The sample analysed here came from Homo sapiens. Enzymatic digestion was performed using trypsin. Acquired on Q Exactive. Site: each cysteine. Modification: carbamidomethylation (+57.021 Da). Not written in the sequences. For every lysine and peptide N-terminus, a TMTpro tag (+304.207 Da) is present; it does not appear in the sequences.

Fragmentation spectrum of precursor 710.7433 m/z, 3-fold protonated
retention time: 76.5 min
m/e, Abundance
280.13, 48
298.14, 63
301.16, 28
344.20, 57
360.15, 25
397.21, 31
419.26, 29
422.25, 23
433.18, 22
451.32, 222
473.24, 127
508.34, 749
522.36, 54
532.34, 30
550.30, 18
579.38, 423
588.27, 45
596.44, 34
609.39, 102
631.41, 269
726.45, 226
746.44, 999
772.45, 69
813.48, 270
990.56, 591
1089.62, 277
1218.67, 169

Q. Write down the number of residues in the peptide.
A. 14 amino acid residues.

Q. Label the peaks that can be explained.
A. 746.44 -> b4; 508.34 -> y2; 990.56 -> b6; 579.38 -> y3; 1089.62 -> b7; 813.48 -> y5; 631.41 -> b3; 726.45 -> y4; 1218.67 -> b8; 473.24 -> int. PFVE; 344.20 -> int. PFV; 532.34 -> b2; 419.26 -> b1; 360.15 -> int. DPF

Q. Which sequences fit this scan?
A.
- NLVDPFVEVSFAGK (prob. 99%)

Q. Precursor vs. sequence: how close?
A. With a calculated m/z of 710.7412, the error comes to +2.9 ppm.

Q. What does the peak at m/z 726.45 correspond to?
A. m/z 726.45 is labelled y4, which refers to the last 4 residues (FAGK), charge 1+.

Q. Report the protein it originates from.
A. Myoferlin (MYOF, Q9NZM1), residues 393 to 406 (other genes whose proteins hold it: 1).

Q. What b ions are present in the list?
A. b1, b2, b3, b4, b6, b7 and b8.